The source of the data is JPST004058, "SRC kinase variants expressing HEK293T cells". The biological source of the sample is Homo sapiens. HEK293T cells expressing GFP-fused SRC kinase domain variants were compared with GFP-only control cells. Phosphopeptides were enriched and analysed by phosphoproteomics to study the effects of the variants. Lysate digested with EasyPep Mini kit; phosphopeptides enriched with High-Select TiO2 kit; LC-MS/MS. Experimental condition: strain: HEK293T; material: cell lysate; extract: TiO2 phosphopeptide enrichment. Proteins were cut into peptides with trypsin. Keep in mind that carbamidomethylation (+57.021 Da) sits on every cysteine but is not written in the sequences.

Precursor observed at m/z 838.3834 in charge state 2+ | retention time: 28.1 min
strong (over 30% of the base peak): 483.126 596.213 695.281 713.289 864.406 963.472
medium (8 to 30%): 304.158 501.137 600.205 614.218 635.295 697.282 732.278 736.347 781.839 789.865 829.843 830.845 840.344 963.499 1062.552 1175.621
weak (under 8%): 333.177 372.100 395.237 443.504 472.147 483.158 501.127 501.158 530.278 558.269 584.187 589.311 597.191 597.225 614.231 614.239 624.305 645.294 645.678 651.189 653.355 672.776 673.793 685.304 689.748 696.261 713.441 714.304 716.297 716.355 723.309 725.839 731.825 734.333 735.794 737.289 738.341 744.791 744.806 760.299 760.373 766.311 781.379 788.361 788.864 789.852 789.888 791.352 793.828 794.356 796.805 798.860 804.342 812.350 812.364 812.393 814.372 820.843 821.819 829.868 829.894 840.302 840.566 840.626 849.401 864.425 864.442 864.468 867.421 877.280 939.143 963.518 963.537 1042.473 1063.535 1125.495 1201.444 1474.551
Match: EY[+79.9663]QLVVQTTTEER
ID confidence: 99%
PTMs: phosphorylation on Y2
Formula: C68H111N18O29P
Monoisotopic mass: 1674.7502 Da
Precursor mass error: +1.2 ppm
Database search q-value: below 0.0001
Protein match: Kinetochore protein NDC80 homolog (NDC80, O14777)
Location: 563-575
Protein's organism: Homo sapiens
Fragment annotation:
304.158	y2
483.126	b3-18
501.137	b3
596.213	b4-18
597.191	b4-17
614.218	b4
635.295	y5
695.281	b5-18
696.261	b5-17
713.289	b5
736.347	y6
794.356	b6-18
812.364	b6
829.868	prec-17^2
864.406	y7
963.472	y8
1062.552	y9
1125.495	b9-17
1175.621	y10